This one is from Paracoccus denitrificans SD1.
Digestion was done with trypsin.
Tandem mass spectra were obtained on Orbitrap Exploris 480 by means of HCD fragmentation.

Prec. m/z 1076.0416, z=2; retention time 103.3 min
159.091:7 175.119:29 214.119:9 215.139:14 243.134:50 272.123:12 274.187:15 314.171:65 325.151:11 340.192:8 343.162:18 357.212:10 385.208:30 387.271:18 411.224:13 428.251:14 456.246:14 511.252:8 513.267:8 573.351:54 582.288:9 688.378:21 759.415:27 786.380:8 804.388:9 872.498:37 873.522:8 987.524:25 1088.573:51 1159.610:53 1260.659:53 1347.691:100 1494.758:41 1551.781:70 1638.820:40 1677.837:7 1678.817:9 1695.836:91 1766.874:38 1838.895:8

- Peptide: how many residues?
  The peptide is 21 residues long.

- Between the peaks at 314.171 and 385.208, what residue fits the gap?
  The spacing of 71.037 matches alanine (A), whose residue mass is 71.037.

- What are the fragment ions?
  175.119 y1 +R; 274.187 y2 +V; 387.271 y3 +L; 573.351 y4 +W; 688.378 y5 +D; 759.415 y6 +A; 872.498 y7 +L; 987.524 y8 +D; 1088.573 y9 +T; 1159.610 y10 +A; 1260.659 y11 +T; 1347.691 y12 +S; 1494.758 y13 +F; 1551.781 y14 +G; 1638.820 y15 +S; 1695.836 y16 +G; 1766.874 y17 +A; 243.134 b2 +LE; 314.171 b3 +A; 385.208 b4 +A; 456.246 b5 +A; 513.267 b6 +G; 804.388 b9 +SGF; 1677.837 y16-H2O; 1678.817 y16-NH3; 582.288 b7-H2O; 786.380 b9-H2O; 215.139 a2; 357.212 a4; 428.251 a5; 214.119 int AAA; 272.123 int EAA; 343.162 int EAAA; 159.091 imm(W)

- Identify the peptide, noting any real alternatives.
  LEAAAGSGFSTATDLADWLVR [99%]

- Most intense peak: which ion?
  The annotation at m/z 1347.691 is y12, which stands for the last 12 residues (STATDLADWLVR), charge 1+.

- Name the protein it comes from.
  Argininosuccinate lyase (argH, A1B3M0), residues 363 to 383.

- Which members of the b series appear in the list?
  b2, b3, b4, b5, b6 and b9.

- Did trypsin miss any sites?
  None.